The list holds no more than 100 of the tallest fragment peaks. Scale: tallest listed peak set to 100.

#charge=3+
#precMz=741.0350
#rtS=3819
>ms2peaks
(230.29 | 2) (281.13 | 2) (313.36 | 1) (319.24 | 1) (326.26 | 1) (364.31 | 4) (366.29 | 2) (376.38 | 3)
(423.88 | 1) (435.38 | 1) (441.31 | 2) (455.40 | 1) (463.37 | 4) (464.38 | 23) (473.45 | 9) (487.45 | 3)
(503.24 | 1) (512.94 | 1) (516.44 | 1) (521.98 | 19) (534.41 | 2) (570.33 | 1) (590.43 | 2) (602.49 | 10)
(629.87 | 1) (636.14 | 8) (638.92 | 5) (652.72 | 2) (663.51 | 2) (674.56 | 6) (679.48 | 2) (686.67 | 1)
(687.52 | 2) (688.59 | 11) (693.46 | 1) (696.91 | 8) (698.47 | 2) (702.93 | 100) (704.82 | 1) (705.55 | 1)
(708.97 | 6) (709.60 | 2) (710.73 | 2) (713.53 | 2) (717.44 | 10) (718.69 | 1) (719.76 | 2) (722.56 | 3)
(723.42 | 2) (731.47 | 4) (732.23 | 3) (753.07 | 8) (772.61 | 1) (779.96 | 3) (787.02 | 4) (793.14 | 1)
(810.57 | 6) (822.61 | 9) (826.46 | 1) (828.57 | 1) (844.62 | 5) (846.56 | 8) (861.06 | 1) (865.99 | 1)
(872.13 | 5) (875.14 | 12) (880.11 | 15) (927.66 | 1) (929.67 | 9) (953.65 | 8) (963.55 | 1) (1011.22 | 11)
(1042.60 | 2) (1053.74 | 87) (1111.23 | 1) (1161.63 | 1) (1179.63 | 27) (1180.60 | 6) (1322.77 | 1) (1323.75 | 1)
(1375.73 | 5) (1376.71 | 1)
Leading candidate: SLYVAEYHSEPVEDEK[TMT6plex]P (almost certain)
Mods: a TMT 6/10/11-plex tag on K16 | Theoretical neutral mass: 2220.0789 Da | Matched intensity: 73% | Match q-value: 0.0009 | Species: Homo sapiens | Precursor neutral mass: 2220.083 Da
Identified fragments:
- 364.31: b(3)
- 463.37: b(4)
- 473.45: y(2)
- 521.98: y(7)²⁺
- 534.41: b(5)
- 602.49: y(3)
- 638.92: b(11)²⁺
- 663.51: b(6)
- 674.56: y(15)³⁺
- 679.48: b(12)-H2O²⁺
- 688.59: b(12)²⁺
- 702.93: b(16)³⁺
- 717.44: y(4)
- 753.07: b(13)²⁺
- 779.96: y(11)²⁺
- 810.57: b(14)²⁺
- 844.62: y(12)²⁺
- 846.56: y(5)
- 875.14: b(15)²⁺
- 880.11: y(13)²⁺
- 929.67: y(14)²⁺
- 963.55: b(8)
- 1011.22: y(15)²⁺
- 1042.60: y(7)
- 1053.74: b(16)²⁺
- 1179.63: b(10)
- 1180.60: b(10)+i
- 1375.73: b(12)
- 1376.71: b(12)+i

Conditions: Origin (species): Homo sapiens. Conditions of this sample: run type: fraction series; strain: Jurkat; material: cells; health: T-cell acute lymphoblastic leukemia cell line; time: 4 hours; tmt channels: vehicle (DMSO) x3, ALV1 1 µM, ALV2 1 µM; fraction: 23. Enzyme used for proteolysis: trypsin. Mass spectrometer Orbitrap Fusion Lumos, fragmentation CID. Fragment m/z values are accurate only to about 0.5.